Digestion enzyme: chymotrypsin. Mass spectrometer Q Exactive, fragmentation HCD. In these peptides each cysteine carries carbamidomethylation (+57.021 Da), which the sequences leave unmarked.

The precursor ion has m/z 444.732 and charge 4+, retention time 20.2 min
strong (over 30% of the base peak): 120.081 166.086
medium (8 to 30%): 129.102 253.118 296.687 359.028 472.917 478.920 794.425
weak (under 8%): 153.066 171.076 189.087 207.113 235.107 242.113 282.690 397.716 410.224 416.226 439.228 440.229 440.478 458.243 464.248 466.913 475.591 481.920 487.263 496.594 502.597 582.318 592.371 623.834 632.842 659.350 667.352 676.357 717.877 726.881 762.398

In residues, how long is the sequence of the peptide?
17 residues.

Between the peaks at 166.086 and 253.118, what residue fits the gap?
The spacing comes out at 87.032. That corresponds to serine (S), residue mass 87.032.

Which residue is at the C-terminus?
The residue is phenylalanine (F).

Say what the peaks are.
120.081 immonium F | 166.086 y1 | 171.076 int. ST-H2O | 189.087 int. ST | 235.107 y2-H2O | 242.113 int. PGS | 253.118 y2 | 296.687 b5^2 | 397.716 b7^2 | 440.229 prec-H2O^4 | 440.478 prec-NH3^4 | 582.318 b11^2 | 592.371 b5 | 623.834 b12-H2O^2 | 632.842 b12^2 | 667.352 b13-H2O^2 | 676.357 b13^2 | 717.877 b14-H2O^2 | 726.881 b14^2 | 762.398 b15^2 | 794.425 b7

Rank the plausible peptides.
RKVAHSDKPGSTSTASF (prob. 99%)

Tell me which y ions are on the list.
y1 and y2.